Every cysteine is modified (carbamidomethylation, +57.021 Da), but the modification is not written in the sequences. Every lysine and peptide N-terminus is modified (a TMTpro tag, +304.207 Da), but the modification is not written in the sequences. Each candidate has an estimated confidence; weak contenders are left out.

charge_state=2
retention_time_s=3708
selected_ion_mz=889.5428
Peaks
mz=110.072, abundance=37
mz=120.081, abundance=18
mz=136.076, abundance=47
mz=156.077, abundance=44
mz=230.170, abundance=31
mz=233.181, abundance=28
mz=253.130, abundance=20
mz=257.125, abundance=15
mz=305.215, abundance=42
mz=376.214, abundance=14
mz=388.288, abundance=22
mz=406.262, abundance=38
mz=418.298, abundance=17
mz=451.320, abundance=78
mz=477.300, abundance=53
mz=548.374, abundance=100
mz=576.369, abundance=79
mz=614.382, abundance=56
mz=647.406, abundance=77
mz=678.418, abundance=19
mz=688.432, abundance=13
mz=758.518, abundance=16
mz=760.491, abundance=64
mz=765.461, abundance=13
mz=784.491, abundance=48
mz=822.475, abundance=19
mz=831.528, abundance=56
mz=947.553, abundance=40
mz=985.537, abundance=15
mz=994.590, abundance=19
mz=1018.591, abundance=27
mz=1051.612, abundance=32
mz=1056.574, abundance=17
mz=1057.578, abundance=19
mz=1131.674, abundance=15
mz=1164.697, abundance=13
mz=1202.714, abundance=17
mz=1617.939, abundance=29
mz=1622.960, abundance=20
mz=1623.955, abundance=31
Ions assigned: 451.320: y1 +K, 614.382: y2 +Y, 784.491: y4 +GI, 947.553: y5 +Y, 1018.591: y6 +A, 1131.674: y7 +L, 1202.714: y8 +A, 406.262: b1 +T, 477.300: b2 +A, 576.369: b3 +V, 647.406: b4 +A, 760.491: b5 +L, 831.528: b6 +A, 994.590: b7 +Y, 1051.612: b8 +G, 1164.697: b9 +I, 548.374: a3, 136.076: Imm-Y, 305.215: tag ion
What it could be:
1. TAVALAYGIYK, probability 99%
Modified residues: only the fixed ones
Calculated mass: 1777.0635 Da
Matched intensity: 66%
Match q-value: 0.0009
Peptide ends: one end was not made by the enzyme
Residues the ladder does not order: none

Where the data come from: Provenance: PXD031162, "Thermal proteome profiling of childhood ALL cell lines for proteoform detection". Species sampled: Homo sapiens. Sample details: material: cells; health: childhood B cell precursor acute lymphoblastic leukemia; extract: soluble protein after heat treatment; fraction: 55. enzyme=trypsin. Instrument = Q Exactive HF; fragmentation = HCD.